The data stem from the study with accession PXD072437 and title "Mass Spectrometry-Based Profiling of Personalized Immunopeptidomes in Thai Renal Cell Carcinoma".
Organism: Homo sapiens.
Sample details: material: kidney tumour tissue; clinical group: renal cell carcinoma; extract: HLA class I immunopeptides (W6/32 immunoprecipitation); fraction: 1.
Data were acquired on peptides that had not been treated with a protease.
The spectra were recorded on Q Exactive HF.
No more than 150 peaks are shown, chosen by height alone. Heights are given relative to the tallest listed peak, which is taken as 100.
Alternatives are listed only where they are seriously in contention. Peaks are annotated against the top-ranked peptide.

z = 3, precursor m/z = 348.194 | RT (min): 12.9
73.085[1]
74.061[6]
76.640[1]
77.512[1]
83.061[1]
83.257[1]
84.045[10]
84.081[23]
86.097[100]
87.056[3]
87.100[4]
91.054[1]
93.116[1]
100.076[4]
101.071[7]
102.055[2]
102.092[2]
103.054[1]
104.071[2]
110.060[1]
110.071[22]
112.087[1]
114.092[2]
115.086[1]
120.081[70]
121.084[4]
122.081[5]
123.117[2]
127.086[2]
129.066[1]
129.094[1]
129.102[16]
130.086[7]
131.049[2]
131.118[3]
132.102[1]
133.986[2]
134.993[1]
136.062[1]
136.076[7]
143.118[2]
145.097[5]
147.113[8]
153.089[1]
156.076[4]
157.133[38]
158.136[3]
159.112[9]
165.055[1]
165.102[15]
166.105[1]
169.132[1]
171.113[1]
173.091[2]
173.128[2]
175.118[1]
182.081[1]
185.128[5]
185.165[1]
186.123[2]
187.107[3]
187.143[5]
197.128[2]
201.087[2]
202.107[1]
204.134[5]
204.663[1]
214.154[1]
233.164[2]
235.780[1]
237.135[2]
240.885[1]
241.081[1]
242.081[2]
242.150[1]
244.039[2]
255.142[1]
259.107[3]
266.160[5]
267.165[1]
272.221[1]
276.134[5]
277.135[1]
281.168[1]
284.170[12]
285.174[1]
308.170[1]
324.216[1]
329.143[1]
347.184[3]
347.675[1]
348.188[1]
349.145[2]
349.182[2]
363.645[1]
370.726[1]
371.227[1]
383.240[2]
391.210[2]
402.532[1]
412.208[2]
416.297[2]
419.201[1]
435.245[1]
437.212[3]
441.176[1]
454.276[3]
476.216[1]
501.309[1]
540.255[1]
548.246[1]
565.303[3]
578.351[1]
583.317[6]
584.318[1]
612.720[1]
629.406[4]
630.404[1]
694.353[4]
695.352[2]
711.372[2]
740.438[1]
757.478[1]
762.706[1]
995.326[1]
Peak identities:
y1 +K	147.113
y1(2+)	74.061
y2 +H	284.170
y3 +V	383.240
y4 +A	454.276
y5 +E	583.317
y6 +Q	711.372
b2 +AI	185.128
y1-18	129.102
y1-17	130.086
y2-18	266.160
y5-18	565.303
y6-17	694.353
a2	157.133
int AV-28	143.118
int AV	171.113
int EA-28	173.091
int EA	201.087
int VH	237.135
int FQ	276.134
int AVH	308.170
int QEA	329.143
int EAVH	437.212
int FQEA	476.216
immonium E-18	84.045
immonium K-17	84.081
immonium L/I	86.097
immonium Q	101.071
immonium E	102.055
immonium H	110.071
immonium F	120.081
immonium L/I M+1	87.100
immonium F M+1	121.084
a2 M+1	158.136
y2-18 M+1	267.165
int FQ M+1	277.135
y2 M+1	285.174
y5 M+1	584.318
y6-17 M+1	695.352
Candidate: AIFQEAVHK - secure, 99%
Formula: C48H75N13O13
Calculated monoisotopic mass: 1041.5607 Da
Share of listed intensity explained: 70%
Bond coverage: 7 of 8
Protein match: Inhibitor of nuclear factor kappa-B kinase subunit epsilon (IKBKE, Q14164)
Observed mass: 1041.560 Da